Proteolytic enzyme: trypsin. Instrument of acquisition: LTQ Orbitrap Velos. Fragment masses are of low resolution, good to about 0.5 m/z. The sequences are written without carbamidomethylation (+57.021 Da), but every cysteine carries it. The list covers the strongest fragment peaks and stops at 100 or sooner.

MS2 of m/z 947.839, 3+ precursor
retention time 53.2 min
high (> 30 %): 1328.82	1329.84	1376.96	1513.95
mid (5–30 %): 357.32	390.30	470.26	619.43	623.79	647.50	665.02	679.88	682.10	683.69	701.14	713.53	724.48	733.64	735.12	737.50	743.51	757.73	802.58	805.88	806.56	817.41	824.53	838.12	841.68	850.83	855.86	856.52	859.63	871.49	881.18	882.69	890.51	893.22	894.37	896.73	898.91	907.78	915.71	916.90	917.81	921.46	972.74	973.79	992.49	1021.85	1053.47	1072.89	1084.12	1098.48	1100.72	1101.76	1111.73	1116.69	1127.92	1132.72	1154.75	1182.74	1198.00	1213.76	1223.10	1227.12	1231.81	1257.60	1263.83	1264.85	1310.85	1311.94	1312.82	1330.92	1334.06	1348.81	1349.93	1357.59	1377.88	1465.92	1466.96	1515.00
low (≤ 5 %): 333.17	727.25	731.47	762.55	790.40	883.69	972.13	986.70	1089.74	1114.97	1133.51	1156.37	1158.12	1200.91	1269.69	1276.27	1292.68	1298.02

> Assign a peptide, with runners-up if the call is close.
LKRPIEFSEYIHPVCLPDKETAAK (0.99)

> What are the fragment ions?
390.30 = y4; 647.50 = y6; 762.55 = y7; 859.63 = y8; 972.74 = y9; 1132.72 = y10; 1231.81 = y11; 1328.82 = y12; 665.02 = y12++; 1465.92 = y13; 733.64 = y13++; 871.49 = y15++; 1223.10 = y21++; 737.50 = b6; 1100.72 = b9; 1263.83 = b10; 1376.96 = b11; 1513.95 = b12; 757.73 = b12++; 855.86 = b14++; 992.49 = b16++; 1098.48 = b18++; 1227.12 = b20++; 1312.82 = b22++; 1310.85 = y12-H2O; 973.79 = y9 M+1; 1101.76 = b9 M+1; 1264.85 = b10 M+1; 1311.94 = y12-H2O M+1; 1329.84 = y12 M+1; 1377.88 = b11 M+1; 1466.96 = y13 M+1; 1515.00 = b12 M+1

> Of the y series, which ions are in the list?
y4, y6, y7, y8, y9, y10, y11, y12, y13, y15 and y21.

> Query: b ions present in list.
b6, b9, b10, b11, b12, b14, b16, b18, b20 and b22.

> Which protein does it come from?
Prothrombin (JEQ12_006507, A0A835ZZW7), residues 469 to 492 (shared; other genes: 1).

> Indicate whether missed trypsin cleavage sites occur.
It contains 2, located after K2 and K19.